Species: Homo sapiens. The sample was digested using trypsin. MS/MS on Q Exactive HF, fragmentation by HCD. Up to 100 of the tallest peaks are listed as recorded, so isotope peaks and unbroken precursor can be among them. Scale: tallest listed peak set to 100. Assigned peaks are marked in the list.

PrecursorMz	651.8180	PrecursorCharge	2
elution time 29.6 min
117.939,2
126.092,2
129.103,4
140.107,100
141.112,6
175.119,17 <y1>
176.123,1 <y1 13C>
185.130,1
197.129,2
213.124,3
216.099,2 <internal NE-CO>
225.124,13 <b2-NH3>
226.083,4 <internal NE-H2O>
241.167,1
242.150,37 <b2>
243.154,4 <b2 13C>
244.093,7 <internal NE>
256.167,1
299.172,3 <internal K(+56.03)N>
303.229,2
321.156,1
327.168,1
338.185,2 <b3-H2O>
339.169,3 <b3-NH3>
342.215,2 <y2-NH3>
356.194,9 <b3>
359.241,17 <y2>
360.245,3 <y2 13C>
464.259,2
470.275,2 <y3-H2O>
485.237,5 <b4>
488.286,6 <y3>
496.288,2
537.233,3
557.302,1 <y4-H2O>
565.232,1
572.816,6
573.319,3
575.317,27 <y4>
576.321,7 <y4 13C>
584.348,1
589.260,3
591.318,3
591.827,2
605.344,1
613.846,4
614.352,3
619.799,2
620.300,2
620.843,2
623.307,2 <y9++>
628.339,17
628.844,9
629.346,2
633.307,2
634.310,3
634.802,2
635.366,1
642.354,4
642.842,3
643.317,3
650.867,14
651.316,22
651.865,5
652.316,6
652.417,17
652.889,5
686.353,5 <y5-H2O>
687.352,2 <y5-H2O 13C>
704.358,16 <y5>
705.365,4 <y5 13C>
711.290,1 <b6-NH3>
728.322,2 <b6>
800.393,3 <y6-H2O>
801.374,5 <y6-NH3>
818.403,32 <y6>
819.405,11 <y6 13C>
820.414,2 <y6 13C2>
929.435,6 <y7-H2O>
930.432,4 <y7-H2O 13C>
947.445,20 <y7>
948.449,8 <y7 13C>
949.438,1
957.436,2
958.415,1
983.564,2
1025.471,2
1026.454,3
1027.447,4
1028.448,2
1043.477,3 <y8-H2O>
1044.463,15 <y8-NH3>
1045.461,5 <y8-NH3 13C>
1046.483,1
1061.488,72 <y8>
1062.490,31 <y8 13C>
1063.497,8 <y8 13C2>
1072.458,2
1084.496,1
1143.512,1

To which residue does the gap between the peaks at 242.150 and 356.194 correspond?
The gap equals 114.044 and corresponds to asparagine (N), which has a residue mass of 114.043.

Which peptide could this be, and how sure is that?
GK(+56.03)NENESEK(+56.03)R [highly likely, 90%]

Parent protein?
Eukaryotic translation initiation factor 1A, Y-chromosomal (EIF1AY, O14602), residues 15 to 24 (shared; other genes: 1).